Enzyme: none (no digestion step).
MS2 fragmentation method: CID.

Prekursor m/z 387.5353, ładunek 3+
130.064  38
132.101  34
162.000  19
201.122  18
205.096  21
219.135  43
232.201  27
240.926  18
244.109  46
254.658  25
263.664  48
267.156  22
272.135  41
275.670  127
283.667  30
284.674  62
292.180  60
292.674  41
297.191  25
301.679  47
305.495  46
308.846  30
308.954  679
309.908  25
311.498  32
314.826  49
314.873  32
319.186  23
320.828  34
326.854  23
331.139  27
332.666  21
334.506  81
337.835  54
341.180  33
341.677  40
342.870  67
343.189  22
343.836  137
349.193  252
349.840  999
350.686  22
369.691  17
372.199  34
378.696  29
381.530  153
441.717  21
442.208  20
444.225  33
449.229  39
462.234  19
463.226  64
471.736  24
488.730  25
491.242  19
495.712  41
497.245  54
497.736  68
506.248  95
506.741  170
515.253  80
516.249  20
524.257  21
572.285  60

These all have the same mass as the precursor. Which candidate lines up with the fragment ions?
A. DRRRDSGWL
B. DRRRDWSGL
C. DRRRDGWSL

Answer: C, DRRRDGWSL.

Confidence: high
Labelled peaks:
- 132.101: y1
- 219.135: y2
- 462.234: y4
- 349.193: y8(3+)
- 272.135: b2
- 292.674: b4(2+)
- 378.696: b6(2+)
- 471.736: b7(2+)
- 515.253: b8(2+)
- 201.122: y2-H2O
- 444.225: y4-H2O
- 283.667: b4-H2O(2+)
- 341.180: b5-H2O(2+)
- 341.677: b5-NH3(2+)
- 369.691: b6-H2O(2+)
- 463.226: b7-NH3(2+)
- 506.248: b8-H2O(2+)
- 506.741: b8-NH3(2+)
- 381.530: parent-H2O(3+)
- 331.139: int(GWS)